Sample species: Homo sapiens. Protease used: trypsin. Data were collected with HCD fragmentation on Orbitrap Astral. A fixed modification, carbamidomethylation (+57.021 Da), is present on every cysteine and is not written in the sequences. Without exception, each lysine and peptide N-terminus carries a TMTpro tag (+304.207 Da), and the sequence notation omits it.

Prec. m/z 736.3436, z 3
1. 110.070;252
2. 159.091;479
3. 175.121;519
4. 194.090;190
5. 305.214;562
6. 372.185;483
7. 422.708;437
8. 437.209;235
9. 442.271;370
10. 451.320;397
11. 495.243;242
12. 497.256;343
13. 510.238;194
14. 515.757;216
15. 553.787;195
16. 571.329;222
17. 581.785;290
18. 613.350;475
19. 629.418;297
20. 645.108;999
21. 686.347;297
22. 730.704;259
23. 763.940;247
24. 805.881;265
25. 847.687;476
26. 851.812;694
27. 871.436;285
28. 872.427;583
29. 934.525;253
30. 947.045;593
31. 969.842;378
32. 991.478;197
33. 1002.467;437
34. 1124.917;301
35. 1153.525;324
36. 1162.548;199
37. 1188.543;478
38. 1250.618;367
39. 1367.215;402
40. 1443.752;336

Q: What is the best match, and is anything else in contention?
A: HEDGEFWMSFSDFLR - 0.99

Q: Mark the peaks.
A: 110.07: immonium H, 159.09: immonium W, 175.12: y1, 305.21: intact tag, 372.19: b4^2, 442.27: b1, 510.24: b6^2, 686.35: b3, 871.44: y7, 1002.47: y8, 1188.54: y9